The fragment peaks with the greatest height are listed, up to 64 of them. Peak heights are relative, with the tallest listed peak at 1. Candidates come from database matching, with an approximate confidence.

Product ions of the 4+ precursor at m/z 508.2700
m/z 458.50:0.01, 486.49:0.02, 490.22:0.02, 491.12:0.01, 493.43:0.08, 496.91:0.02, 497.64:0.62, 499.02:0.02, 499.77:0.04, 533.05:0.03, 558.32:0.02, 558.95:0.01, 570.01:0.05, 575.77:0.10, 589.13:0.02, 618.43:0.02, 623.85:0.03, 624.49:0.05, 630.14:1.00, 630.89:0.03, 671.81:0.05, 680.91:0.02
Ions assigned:
- y9 2+, 558.32
- y14 3+, 575.77
- y10 2+, 623.85
- y15 3+, 630.14
Proposed sequence: (carb)-VYQHVNMSDLERVLRK - moderate

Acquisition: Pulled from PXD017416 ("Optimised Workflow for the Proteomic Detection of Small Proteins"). The biological material was derived from Bacillus subtilis subsp. subtilis str. 168. The proteins were cleaved with trypsin. Acquired with CID fragmentation. MS2 resolution: low (0.5 m/z tolerance).